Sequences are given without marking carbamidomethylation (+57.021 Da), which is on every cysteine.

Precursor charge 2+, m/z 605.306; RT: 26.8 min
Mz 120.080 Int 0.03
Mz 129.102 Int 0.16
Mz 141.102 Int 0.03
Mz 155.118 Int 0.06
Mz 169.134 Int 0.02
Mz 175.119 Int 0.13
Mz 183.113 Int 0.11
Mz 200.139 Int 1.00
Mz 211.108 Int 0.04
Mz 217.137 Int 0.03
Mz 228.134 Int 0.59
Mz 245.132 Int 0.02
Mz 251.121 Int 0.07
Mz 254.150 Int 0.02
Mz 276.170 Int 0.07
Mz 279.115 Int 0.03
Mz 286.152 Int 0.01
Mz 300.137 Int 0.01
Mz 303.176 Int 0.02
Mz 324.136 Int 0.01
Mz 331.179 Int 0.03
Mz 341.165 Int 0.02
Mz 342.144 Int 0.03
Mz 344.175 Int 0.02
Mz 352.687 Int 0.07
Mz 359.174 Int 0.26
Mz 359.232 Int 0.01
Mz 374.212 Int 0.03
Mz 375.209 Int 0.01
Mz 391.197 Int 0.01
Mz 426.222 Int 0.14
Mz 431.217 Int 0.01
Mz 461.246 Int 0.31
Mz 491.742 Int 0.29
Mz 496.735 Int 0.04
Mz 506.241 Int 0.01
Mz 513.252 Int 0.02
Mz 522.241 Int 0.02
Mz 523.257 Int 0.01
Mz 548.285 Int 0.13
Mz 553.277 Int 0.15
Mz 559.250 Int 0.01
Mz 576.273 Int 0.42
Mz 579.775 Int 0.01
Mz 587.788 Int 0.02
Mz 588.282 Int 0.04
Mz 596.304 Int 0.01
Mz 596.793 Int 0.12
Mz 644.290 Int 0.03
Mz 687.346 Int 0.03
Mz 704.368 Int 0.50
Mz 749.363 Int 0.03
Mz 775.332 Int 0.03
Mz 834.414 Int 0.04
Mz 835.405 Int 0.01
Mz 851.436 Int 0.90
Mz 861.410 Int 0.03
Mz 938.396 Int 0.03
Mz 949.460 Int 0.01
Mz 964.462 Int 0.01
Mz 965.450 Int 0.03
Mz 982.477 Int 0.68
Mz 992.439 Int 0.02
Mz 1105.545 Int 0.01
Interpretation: NLMFKDSAQR, probability 99%
Modifications: none
Calculated mass: 1208.5972 Da
Identified fragments: y1 175.119; y2 303.176; y3 374.212; y4 461.246; y5 576.273; y6 704.368; y6 2+ 352.687; y7 851.436; y7 2+ 426.222; y8 982.477; y8 2+ 491.742; y9 2+ 548.285; b2 228.134; b3 359.174; b4 506.241; b6 749.363; y2-NH3 286.152; y5-NH3 559.250; y6-NH3 687.346; y6-NH3 2+ 344.175; y7-NH3 834.414; y8-H2O 964.462; y8-NH3 965.450; b2-NH3 211.108; b3-H2O 341.165; a2 200.139; a3 331.179; parent-H2O 2+ 596.304; parent-NH3 2+ 596.793; internal-LM-CO 217.137; internal-LM 245.132; internal-MF-CO 251.121; internal-FK 276.170; internal-MF 279.115; internal-FKD 391.197; internal-MFKD 522.241; immonium F 120.080

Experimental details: The analysed material came from Dicentrarchus labrax. Sample details: material: blood serum. Proteins were proteolysed with trypsin. Acquired on Orbitrap Exploris 480.